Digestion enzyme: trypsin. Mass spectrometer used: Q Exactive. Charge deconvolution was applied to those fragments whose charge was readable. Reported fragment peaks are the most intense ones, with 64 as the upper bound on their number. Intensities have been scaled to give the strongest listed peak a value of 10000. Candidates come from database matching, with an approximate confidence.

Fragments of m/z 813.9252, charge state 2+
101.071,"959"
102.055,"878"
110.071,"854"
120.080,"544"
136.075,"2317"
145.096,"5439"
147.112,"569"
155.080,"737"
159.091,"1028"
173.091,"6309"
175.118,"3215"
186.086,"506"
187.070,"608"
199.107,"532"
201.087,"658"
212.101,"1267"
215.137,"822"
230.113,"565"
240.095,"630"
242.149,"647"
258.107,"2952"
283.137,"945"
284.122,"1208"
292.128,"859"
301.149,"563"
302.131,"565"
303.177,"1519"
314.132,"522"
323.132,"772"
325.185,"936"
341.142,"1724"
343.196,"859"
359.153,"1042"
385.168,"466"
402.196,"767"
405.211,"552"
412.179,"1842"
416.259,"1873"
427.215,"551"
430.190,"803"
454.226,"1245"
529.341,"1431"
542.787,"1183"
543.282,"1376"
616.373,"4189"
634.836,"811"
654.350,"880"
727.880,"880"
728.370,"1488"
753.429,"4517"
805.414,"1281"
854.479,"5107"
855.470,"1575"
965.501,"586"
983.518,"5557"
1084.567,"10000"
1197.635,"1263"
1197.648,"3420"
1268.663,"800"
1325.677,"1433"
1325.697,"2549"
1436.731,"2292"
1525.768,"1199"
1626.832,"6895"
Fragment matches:
101.071 imm(Q)
102.055 imm(E)
110.071 imm(H)
145.096 a2
155.080 b2-H2O
173.091 b2
175.118 y1
187.070 int EG
201.087 int AE
215.137 int LT
240.095 int AEG-H2O
242.149 int LQ
258.107 int AEG
284.122 b3-H2O
302.131 b3
303.177 y2
341.142 b4-H2O
343.196 int GALT
359.153 b4
402.196 a5
412.179 b5-H2O
416.259 y3
430.190 b5
529.341 y4
542.787 y9^2+
616.373 y5
654.350 y12-H2O^2+
727.880 y13^2+
753.429 y6
805.414 precursor-NH3^2+
854.479 y7
965.501 y8-H2O
983.518 y8
1084.567 y9
1197.648 y10
1325.697 y12
1436.731 y13-H2O
1525.768 y14
1626.832 precursor
Top candidate: TAEGALTETHSILQR
Reliability: 99%
Modified residues: none; Elemental formula: C68H115N21O25; Calculated monoisotopic mass: 1625.8373 Da; Mass error: -0.9 ppm; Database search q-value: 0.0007; Measured neutral mass: 1625.836 Da; Specificity: one end was not made by the enzyme